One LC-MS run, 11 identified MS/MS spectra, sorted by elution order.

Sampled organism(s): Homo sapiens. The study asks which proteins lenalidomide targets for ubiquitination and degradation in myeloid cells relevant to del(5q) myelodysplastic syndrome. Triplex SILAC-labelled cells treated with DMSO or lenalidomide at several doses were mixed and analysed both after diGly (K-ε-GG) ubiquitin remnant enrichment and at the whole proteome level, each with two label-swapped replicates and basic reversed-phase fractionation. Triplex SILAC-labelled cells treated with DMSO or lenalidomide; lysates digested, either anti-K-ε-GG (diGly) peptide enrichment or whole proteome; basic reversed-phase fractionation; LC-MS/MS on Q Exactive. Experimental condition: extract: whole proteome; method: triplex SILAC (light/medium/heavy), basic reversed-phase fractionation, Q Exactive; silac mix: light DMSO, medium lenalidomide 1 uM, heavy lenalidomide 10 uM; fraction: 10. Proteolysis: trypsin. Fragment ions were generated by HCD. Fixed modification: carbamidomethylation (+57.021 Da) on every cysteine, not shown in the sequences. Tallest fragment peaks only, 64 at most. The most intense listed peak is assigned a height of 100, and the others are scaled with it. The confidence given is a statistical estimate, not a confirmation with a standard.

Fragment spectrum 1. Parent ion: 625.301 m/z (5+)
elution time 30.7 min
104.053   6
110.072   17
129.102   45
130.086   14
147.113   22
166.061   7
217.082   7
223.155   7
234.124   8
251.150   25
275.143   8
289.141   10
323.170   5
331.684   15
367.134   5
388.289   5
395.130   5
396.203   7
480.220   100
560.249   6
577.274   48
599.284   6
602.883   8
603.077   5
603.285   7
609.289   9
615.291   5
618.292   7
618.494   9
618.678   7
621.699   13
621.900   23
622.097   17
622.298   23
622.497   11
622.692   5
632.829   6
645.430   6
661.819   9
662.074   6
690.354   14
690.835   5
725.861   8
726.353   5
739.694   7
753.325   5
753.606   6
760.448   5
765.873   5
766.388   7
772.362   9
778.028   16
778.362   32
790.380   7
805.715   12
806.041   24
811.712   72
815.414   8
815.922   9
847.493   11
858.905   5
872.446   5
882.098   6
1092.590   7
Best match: LHDNPLTDENKEHEADTANMSDKELKK, 99%
Explained peaks: y1 147.11, y3 388.29, y5 645.43, y6 760.45, y7 847.49, y9 1092.59, y11++ 632.83, y13++ 725.86, y14++ 790.38, y15++ 858.91, y19+++ 739.69, y20+++ 778.03, y21+++ 811.71, b2 251.15, b4 480.22, b5 577.27, b5++ 289.14, b6 690.35, b7++ 396.20, b13++ 772.36, y1-H2O 129.10, y1-NH3 130.09, b5-NH3 560.25, a2 223.16, parent-H2O^5 621.70, parent-NH3^5 621.90, int TD 217.08, int HDN 367.13, immonium M 104.05, immonium H 110.07, parent-NH3^5 isotope 622.10, parent-NH3^5 2nd isotope 622.30, parent-NH3^5 3rd isotope 622.50, y20+++ isotope 778.36

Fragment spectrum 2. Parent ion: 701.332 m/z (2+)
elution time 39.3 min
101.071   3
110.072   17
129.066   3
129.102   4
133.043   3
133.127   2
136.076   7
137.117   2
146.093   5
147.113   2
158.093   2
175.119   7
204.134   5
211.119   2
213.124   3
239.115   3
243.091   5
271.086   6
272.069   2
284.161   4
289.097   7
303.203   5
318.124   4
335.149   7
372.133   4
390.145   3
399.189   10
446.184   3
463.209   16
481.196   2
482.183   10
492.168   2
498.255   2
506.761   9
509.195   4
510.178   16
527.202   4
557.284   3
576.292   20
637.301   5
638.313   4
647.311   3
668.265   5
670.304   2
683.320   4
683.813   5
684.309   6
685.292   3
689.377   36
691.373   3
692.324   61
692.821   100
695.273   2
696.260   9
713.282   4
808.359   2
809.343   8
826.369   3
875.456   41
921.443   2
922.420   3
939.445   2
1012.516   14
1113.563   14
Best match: QCTHWLIQCR, 99%
Explained peaks: y1 175.12, y2 335.15, y3 463.21, y4 576.29, y5 689.38, y6 875.46, y7 1012.52, y7++ 506.76, y8 1113.56, y8++ 557.28, y9++ 637.30, b2 289.10, b3 390.15, b4 527.20, b5 713.28, b6 826.37, b7 939.45, y1-NH3 158.09, y2-NH3 318.12, y3-NH3 446.18, b2-H2O 271.09, b2-NH3 272.07, b3-H2O 372.13, b4-H2O 509.20, b4-NH3 510.18, b5-H2O 695.27, b5-NH3 696.26, b6-H2O 808.36, b6-NH3 809.34, b7-H2O 921.44, b7-NH3 922.42, a1 101.07, a5 685.29, parent-H2O++ 692.32, parent-NH3++ 692.82, int TH-CO 211.12, int TH 239.12, immonium H 110.07, immonium C(cam) 133.04

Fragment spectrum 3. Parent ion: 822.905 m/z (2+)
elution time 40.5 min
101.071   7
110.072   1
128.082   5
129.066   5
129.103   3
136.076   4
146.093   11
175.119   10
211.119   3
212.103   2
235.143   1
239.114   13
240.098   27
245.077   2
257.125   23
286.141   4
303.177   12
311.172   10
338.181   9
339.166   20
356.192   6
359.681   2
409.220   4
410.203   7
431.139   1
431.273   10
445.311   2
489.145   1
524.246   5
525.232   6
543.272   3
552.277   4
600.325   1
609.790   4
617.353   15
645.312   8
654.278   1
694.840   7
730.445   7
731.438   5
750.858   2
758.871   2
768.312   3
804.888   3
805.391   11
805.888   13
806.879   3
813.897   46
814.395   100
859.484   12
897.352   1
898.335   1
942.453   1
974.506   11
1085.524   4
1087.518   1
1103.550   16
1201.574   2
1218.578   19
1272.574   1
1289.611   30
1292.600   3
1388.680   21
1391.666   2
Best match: QQVADEDEIWKQR, 99%
Explained peaks: y1 175.12, y2 303.18, y3 431.27, y4 617.35, y6 859.48, y7 974.51, y8 1103.55, y8++ 552.28, y9 1218.58, y9++ 609.79, y10 1289.61, y10++ 645.31, y11 1388.68, y11++ 694.84, y12++ 758.87, b2 257.13, b3 356.19, y4-NH3 600.33, y8-H2O++ 543.27, y10-NH3 1272.57, b2-H2O 239.11, b2-NH3 240.10, b3-H2O 338.18, b3-NH3 339.17, b4-H2O 409.22, b4-NH3 410.20, b5-H2O 524.25, b5-NH3 525.23, b6-NH3 654.28, b7-H2O 768.31, b8-H2O 897.35, b8-NH3 898.34, a1 101.07, parent-H2O++ 813.90, parent-NH3++ 814.40, int DE 245.08, int VAD 286.14, int ADED 431.14, int DEDE 489.15

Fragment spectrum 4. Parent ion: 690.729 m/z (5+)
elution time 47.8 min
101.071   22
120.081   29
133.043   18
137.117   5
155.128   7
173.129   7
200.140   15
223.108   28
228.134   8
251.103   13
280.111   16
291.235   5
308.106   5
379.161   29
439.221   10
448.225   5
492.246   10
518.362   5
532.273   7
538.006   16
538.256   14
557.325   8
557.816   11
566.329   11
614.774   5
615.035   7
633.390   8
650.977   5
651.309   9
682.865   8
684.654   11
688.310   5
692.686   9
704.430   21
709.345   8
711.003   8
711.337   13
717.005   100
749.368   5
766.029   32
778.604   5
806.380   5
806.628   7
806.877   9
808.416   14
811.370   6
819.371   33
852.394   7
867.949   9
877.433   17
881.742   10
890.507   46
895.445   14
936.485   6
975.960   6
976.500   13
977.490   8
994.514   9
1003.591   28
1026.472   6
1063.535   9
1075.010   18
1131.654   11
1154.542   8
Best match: NILHACVSVCFPTSNKETKEEEEAERSER, 90%
Explained peaks: y13++ 811.37, y16++ 975.96, y16+++ 650.98, y17++ 1026.47, y17+++ 684.65, y18++ 1075.01, y18+++ 717.01, y19+++ 766.03, y20+++ 819.37, y21+++ 852.39, b2 228.13, b6 709.35, b7 808.42, b8 895.45, b8++ 448.23, b9 994.51, b10 1154.54, b11++ 651.31, b8-H2O 877.43, b8-H2O++ 439.22, b9-H2O 976.50, b9-NH3 977.49, a2 200.14, int CF-CO 280.11, int CF 308.11, immonium F 120.08, immonium C(cam) 133.04

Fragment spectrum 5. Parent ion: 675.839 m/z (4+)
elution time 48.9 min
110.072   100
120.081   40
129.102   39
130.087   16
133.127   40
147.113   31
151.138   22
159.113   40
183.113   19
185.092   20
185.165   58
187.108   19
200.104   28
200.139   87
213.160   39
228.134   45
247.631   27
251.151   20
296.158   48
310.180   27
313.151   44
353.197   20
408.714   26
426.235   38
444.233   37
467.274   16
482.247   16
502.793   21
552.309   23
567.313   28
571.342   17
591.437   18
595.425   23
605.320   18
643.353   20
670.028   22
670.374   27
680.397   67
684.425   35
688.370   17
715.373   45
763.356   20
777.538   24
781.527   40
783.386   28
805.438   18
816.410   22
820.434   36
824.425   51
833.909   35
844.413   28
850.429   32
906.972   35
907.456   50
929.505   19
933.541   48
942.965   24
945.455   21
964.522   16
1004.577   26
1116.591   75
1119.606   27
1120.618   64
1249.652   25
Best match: HKMPPPQAFTCNTADAPSKDIFVK, 90%
Explained peaks: y1 147.11, y8 933.54, y8++ 467.27, y9 1004.58, y9++ 502.79, y10 1119.61, y14++ 783.39, y15++ 833.91, y17++ 942.97, b4++ 247.63, b5++ 296.16, b7++ 408.71, b8++ 444.23, y1-H2O 129.10, y1-NH3 130.09, int PSKDIF 688.37, immonium H 110.07, immonium F 120.08

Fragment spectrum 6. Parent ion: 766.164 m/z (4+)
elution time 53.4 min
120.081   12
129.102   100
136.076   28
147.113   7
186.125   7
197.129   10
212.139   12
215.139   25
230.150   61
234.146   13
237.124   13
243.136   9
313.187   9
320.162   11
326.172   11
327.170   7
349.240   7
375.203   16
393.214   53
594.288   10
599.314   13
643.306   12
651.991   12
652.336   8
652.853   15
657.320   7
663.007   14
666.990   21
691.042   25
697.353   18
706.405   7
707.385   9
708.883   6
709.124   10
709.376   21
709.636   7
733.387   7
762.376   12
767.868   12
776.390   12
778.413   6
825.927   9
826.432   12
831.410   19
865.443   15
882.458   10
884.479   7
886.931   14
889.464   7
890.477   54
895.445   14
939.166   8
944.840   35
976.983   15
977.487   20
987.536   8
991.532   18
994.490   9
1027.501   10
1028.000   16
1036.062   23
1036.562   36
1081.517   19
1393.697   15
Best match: TKYPTQSGKPPLLVSAPSKSESALSCLSK, 99%
Explained peaks: y1 147.11, y2 234.15, y5 594.29, y6 707.39, y7 778.41, y8 865.44, y9 994.49, y10 1081.52, y13 1393.70, y13++ 697.35, y15++ 776.39, y16++ 825.93, y17++ 882.46, y19++ 987.54, y20++ 1036.06, y20+++ 691.04, y26+++ 890.48, y27+++ 944.84, b2 230.15, b3 393.21, b9 991.53, b13++ 706.41, y1-H2O 129.10, y15-NH3++ 767.87, b2-H2O 212.14, b3-H2O 375.20, b4-NH3++ 237.12, int GK 186.13, int PSK 313.19, int PTQ 327.17, int PTQSGK 599.31, immonium Y 136.08, y16++ isotope 826.43, y20++ isotope 1036.56

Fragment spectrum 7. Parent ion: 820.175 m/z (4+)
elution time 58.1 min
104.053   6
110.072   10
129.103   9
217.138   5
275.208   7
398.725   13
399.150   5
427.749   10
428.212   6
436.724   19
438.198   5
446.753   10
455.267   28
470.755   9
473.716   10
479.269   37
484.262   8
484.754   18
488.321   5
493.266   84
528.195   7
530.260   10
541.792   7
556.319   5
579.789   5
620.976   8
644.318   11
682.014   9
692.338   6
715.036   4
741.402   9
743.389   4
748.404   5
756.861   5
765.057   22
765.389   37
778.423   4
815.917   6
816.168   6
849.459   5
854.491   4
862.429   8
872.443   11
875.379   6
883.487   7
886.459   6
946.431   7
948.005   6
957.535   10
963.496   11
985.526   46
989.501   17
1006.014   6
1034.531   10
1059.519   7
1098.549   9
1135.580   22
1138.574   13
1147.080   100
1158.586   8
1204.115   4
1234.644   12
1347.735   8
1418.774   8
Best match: VGRKDGQMLPGEDEPLHALVTANTMENVKK, 99%
Explained peaks: y2 275.21, y4 488.32, y6 748.40, y7 849.46, y8 963.50, y9 1034.53, y10 1135.58, y11 1234.64, y12 1347.74, y13 1418.77, y14++ 778.42, y16++ 883.49, y17++ 948.01, y20++ 1098.55, y21++ 1147.08, y21+++ 765.06, b5 556.32, b7 741.40, b8 872.44, b8++ 436.72, b9 985.53, b9++ 493.27, b10++ 541.79, b13++ 692.34, b14++ 756.86, b18+++ 644.32, b19+++ 682.01, b20+++ 715.04, y21-NH3++ 1138.57, b8-NH3++ 428.21, b9-H2O++ 484.26, b9-NH3++ 484.75, a2 129.10, a9 957.54, parent-NH3++++ 815.92, int PGED 399.15, int PGEDE 528.20, immonium M 104.05, immonium H 110.07, y21+++ isotope 765.39, parent-NH3++++ isotope 816.17

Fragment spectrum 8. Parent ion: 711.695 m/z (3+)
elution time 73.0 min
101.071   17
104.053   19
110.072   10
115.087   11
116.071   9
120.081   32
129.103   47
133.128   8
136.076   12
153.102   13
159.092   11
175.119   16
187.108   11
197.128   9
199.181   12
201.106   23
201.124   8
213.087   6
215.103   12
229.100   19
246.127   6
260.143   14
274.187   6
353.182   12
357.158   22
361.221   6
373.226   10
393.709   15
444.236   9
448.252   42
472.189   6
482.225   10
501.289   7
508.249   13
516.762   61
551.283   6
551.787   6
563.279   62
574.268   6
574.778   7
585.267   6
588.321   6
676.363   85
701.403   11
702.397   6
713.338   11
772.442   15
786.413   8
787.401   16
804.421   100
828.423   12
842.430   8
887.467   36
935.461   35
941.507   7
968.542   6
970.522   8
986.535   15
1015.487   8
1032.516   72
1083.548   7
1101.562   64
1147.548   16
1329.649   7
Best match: MKIGASLADVDPMQLDSSVR, 98%
Explained peaks: y1 175.12, y2 274.19, y3 361.22, y4 448.25, y5 563.28, y6 676.36, y7 804.42, y8 935.46, y9 1032.52, y9++ 516.76, y10 1147.55, b2 260.14, b3 373.23, b5 501.29, b6 588.32, b7 701.40, b8 772.44, b9 887.47, b9++ 444.24, b10 986.54, b11 1101.56, b11++ 551.28, b13 1329.65, y7-H2O 786.41, y7-NH3 787.40, y7-H2O++ 393.71, y9-NH3 1015.49, y9-NH3++ 508.25, b11-H2O 1083.55, int SV 187.11, int PM-CO 201.11, int SL 201.12, int DP 213.09, int DV 215.10, int PM 229.10, int PMQ 357.16, int DPMQ 472.19, int PMQLD 585.27, immonium Q 101.07, immonium M 104.05, b11++ isotope 551.79

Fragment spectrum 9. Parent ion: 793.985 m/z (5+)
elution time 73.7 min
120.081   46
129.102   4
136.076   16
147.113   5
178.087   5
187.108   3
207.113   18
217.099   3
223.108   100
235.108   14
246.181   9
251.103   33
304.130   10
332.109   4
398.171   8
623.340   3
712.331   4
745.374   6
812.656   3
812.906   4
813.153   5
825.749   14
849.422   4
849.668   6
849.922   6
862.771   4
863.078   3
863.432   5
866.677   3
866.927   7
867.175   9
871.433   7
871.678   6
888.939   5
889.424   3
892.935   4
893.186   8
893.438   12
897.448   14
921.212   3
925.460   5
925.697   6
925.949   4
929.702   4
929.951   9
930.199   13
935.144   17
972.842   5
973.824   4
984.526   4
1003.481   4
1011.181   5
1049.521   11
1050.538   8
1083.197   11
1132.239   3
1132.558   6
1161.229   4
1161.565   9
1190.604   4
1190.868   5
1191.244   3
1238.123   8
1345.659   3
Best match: SYFSSFTDDIISQPMLKGEKSDEDKDKEGEALEVK, 90%
Explained peaks: y1 147.11, y2 246.18, y11++ 623.34, y13++ 745.37, y18++ 1003.48, y22++ 1238.12, y22+++ 825.75, y24++ 1345.66, y24+++ 897.45, y25+++ 935.14, y26+++ 972.84, y27+++ 1011.18, y28+++ 1049.52, y29+++ 1083.20, y30+++ 1132.24, y31+++ 1161.23, b2 251.10, b3 398.17, y1-H2O 129.10, y9-H2O 984.53, a2 223.11, int FS-CO 207.11, int FS-H2O 217.10, int FS 235.11, int TDD 332.11, immonium F 120.08, immonium Y 136.08, y31+++ isotope 1161.57

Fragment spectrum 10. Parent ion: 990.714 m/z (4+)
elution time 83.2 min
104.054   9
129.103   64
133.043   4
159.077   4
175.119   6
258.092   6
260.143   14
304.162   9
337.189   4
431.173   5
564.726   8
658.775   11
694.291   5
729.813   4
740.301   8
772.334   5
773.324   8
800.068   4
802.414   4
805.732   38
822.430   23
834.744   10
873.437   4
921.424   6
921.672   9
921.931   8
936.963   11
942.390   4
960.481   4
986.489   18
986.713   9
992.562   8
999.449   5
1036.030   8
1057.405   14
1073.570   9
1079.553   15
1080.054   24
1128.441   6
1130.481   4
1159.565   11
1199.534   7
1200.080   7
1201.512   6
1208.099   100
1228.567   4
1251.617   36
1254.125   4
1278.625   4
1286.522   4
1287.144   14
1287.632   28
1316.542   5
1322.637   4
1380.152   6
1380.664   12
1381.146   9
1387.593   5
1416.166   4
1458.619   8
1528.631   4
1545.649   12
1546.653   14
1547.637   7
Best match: MKPPAACAGDMADAASPCSVVNDLRWDLSAQQIEER, 98%
Explained peaks: y1 175.12, y2 304.16, y6 802.41, y7 873.44, y8 960.48, y9 1073.57, y13++ 822.43, y15++ 936.96, y16++ 986.49, y17++ 1036.03, y18++ 1079.55, y19++ 1159.57, y20++ 1208.10, y20+++ 805.73, y21++ 1251.62, y21+++ 834.74, y22++ 1287.14, y23++ 1322.64, y24++ 1380.15, b2 260.14, b10 999.45, b11 1130.48, b12 1201.51, b13 1316.54, b13++ 658.78, b14 1387.59, b14++ 694.29, b15 1458.62, b15++ 729.81, b16 1545.65, b16++ 773.32, y22-NH3++ 1278.63, b16-NH3 1528.63, int AS 159.08, int PC 258.09, int PPAA 337.19, immonium M 104.05, immonium C(cam) 133.04, y18++ isotope 1080.05, y24++ isotope 1380.66, b16 isotope 1546.65

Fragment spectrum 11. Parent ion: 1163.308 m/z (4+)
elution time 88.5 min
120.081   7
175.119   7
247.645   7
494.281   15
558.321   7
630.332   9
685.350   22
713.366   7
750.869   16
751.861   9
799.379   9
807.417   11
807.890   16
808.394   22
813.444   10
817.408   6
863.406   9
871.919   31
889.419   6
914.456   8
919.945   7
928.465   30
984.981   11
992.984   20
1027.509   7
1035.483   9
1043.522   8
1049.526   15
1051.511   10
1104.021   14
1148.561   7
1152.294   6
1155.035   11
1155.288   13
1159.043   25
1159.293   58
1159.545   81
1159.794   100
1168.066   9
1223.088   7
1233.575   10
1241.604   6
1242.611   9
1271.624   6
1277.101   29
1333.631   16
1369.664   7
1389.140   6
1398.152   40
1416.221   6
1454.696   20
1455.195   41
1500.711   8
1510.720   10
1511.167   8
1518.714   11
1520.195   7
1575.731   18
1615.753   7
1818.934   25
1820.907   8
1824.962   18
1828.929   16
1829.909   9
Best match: KCLRPEELTNQMNQIEISMQHEQLEESFQELVEDYRR, 90%
Explained peaks: y1 175.12, y3 494.28, y3++ 247.65, y16++ 1035.48, y17++ 1104.02, y18++ 1168.07, y19++ 1233.58, y20++ 1277.10, y21++ 1333.63, y21+++ 889.42, y22++ 1398.15, y23++ 1454.70, y24++ 1518.71, y25++ 1575.73, b4 558.32, b11++ 685.35, b12 1500.71, b12++ 750.87, b13++ 807.89, b14++ 871.92, b15++ 928.47, b16++ 992.98, b17++ 1049.53, y18-NH3++ 1159.55, y22-H2O++ 1389.14, b13-NH3++ 799.38, b14-NH3++ 863.41, b15-NH3++ 919.95, parent-NH3++++ 1159.04, immonium F 120.08, b13++ isotope 808.39, parent-NH3++++ isotope 1159.29, y23++ isotope 1455.20